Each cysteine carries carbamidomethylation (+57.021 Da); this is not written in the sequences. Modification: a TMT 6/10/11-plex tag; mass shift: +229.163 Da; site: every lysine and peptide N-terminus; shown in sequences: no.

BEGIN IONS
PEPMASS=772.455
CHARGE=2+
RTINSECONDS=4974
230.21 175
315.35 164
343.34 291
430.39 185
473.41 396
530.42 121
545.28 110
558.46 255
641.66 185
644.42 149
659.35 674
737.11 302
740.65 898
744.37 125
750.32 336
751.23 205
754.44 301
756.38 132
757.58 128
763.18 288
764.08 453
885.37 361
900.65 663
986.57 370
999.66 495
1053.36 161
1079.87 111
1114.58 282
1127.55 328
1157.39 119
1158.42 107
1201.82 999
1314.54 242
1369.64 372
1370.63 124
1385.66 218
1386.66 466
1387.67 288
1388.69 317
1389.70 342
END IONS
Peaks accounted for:
  1201.82 y10
  659.35 b4
  900.65 b6
  999.66 b7
  1369.64 b10
  986.57 y8
  885.37 y7
  1127.55 b8
  754.44 b5-H2O
  343.34 b1
  1114.58 y9
  558.46 b3
  430.39 b2
  315.35 a1
  644.42 y5
  1370.63 b10 iso1
  530.42 a3
  545.28 y4
Peptide call: LSQTLQVQLER (99%)
PTMs: only the fixed ones
Bond coverage: 8 of 10
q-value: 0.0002
From protein: Rab GTPase-binding effector protein 1 (RABEP1, Q15276)
Position in protein: 824-834
Neutral mass: 1542.895 Da

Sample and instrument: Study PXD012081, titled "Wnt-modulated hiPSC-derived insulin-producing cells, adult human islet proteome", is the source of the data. Derived from Homo sapiens. The sample: run type: fraction series; material: hiPSC-derived pancreatic endocrine cells and adult pancreatic islets (mixed in TMT pool); extract: basic pH reversed-phase peptide fraction. Proteolytic enzyme: trypsin. Spectra were acquired by CID fragmentation; the instrument was Orbitrap Fusion. Expect fragment mass errors of up to 0.5 m/z.